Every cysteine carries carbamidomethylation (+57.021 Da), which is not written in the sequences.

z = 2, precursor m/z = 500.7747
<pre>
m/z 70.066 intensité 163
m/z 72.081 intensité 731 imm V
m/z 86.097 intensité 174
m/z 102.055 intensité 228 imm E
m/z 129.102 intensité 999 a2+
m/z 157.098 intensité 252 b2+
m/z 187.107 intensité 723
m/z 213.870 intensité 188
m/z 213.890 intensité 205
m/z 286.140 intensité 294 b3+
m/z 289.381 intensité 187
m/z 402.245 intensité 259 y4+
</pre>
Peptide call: GVEVVDVAGR
How sure: 0.90
Mods: none; Elemental formula: C42H73N13O15; Monoisotopic mass: 999.5349 Da; Precursor error: -0.1 ppm; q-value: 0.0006; Measured neutral mass: 999.535 Da

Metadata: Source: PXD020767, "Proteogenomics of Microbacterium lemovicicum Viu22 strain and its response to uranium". Taxon: Microbacterium sp. LEw-1055. Sample conditions: strain: Viu22. Digestion protease: trypsin. Instrument = Q Exactive HF.